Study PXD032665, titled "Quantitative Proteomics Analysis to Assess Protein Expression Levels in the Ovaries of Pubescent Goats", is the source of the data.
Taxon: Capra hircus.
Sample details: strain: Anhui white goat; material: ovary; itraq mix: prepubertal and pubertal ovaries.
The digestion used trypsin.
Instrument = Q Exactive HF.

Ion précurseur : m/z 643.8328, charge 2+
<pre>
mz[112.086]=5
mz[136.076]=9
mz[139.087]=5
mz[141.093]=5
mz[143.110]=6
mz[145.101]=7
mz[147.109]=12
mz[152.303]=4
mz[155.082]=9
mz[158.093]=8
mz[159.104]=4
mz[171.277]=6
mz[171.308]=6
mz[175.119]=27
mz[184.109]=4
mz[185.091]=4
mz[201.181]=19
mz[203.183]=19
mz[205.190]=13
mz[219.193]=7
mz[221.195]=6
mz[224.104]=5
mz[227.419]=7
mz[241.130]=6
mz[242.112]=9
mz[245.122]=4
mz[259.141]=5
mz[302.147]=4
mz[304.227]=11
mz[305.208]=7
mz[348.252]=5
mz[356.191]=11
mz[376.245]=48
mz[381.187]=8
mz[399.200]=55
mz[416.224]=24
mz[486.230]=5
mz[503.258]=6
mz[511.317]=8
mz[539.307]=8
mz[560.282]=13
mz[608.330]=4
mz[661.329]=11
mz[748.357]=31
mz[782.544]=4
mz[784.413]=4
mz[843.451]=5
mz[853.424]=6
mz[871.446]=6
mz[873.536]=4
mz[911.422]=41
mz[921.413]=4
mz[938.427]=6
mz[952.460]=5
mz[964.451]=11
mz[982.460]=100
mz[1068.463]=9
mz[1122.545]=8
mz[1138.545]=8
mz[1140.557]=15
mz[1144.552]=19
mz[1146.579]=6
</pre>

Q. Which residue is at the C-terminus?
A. R, that is, arginine.

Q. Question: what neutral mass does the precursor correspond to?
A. Applying (m/z − 1.00728) × 2 yields 1285.651 Da.

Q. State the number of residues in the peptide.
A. It has 10 residues.

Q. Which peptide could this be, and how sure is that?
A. (itraq8)-AYSTGSPGSR
Confidence: 99%

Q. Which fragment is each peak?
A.
y1+	175.12
y4+	416.22
y5+	503.26
y6+	560.28
y7+	661.33
y8+	748.36
y9+	911.42
b1+	376.25
b2+	539.31
b5+	784.41
b6+	871.45
y1-NH3+	158.09
y2-NH3+	245.12
y3-NH3+	302.15
y4-NH3+	399.20
y5-NH3+	486.23
b3-H2O+	608.33
b6-H2O+	853.42
a1+	348.25
a2+	511.32
a6+	843.45
internal-PG	155.08
internal-SP	185.09
internal-GSP-H2O	224.10
internal-GSP	242.11
immonium R-NH3	112.09
immonium Y	136.08

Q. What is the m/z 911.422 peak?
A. The ion y9+ gives the peak at m/z 911.422; it corresponds to the last 9 residues (YSTGSPGSR), charge 1+.

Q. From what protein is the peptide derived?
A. Rho family-interacting cell polarization regulator 1 (A0A8C2R867), residues 162 to 171; number of other genes with the same peptide: 1.

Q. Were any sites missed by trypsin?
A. None.

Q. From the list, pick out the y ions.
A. y1, y4, y5, y6, y7, y8 and y9.